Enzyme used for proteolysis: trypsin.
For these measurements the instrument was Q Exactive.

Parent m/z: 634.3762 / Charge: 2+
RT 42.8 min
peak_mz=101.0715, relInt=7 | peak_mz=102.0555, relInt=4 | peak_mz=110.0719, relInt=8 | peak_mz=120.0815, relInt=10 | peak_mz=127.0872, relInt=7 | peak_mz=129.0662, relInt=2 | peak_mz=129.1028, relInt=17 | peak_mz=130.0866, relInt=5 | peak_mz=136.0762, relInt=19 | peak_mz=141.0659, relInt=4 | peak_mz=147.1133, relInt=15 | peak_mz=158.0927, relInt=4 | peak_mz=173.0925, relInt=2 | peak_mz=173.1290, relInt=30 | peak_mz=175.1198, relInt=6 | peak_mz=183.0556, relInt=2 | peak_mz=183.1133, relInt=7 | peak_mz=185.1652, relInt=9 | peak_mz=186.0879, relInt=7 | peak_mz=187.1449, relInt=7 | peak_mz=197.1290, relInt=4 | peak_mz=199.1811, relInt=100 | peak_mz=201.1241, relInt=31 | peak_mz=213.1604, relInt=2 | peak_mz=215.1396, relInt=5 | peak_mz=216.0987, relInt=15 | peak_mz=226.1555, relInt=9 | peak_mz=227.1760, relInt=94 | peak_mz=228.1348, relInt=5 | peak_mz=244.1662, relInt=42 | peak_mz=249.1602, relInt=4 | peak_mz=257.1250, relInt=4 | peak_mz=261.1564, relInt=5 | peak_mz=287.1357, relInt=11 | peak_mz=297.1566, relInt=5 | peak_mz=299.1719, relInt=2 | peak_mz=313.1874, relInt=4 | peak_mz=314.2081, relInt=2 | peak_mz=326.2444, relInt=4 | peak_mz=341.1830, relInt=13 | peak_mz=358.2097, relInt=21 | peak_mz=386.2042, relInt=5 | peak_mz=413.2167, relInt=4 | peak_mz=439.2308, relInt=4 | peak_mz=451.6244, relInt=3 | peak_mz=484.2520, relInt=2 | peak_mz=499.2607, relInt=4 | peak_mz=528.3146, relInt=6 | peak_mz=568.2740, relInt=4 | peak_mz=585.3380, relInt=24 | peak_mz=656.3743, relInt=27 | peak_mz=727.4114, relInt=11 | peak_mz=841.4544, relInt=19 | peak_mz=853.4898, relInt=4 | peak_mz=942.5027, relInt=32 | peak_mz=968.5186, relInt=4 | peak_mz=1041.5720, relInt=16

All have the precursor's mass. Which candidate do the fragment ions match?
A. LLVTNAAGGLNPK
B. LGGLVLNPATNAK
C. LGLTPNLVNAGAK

A, sequence LLVTNAAGGLNPK. Matching b and y ions: 12 for A, 2 for B and 1 for C.

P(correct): 99%
Assignments: 147.1133 = y1+; 244.1662 = y2+; 358.2097 = y3+; 528.3146 = y5+; 585.3380 = y6+; 656.3743 = y7+; 727.4114 = y8+; 841.4544 = y9+; 942.5027 = y10+; 1041.5720 = y11+; 227.1760 = b2+; 326.2444 = b3+; 129.1028 = y1-H2O+; 130.0866 = y1-NH3+; 226.1555 = y2-H2O+; 341.1830 = y3-NH3+; 199.1811 = a2+; 101.0715 = internal AG-CO; 129.0662 = internal AG; 158.0927 = internal NA-CO; 173.1290 = internal VT-CO; 183.1133 = internal VT-H2O; 185.1652 = internal LV-CO; 186.0879 = internal NA; 201.1241 = internal VT; 213.1604 = internal LV; 216.0987 = internal TN; 228.1348 = internal LN; 257.1250 = internal NAA; 287.1357 = internal TNA; 299.1719 = internal AGGL; 314.2081 = internal LVT; 386.2042 = internal VTNA